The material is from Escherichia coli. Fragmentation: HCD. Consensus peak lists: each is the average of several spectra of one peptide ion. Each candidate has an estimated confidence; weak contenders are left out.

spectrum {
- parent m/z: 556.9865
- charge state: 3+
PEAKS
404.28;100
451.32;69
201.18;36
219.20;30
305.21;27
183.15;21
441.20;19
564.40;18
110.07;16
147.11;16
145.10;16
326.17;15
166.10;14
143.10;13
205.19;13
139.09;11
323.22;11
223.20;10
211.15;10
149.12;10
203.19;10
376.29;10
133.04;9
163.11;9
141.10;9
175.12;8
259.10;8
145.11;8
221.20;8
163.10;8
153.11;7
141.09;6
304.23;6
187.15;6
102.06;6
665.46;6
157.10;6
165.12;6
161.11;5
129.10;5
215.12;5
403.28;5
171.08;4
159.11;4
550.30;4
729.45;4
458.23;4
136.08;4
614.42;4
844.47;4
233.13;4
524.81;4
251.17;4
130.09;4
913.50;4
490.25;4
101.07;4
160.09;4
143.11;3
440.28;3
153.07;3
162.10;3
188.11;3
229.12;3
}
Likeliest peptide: (itraq8)-VPLDDC(cam)TIK(itraq8)
Reliability: very strong, 99%
Cleavages seen: 7 of 8
Taxon: Escherichia coli
Identified fragments: imm(C(cam)) 133.04, whole tag 305.21, internal PLD 326.17, a1+ 376.29, b1+ 404.28, internal PLDD 441.20, y1+ 451.32, y2+ 564.40, b3+ 614.42, y3+ 665.46, b4+ 729.45, b5+ 844.47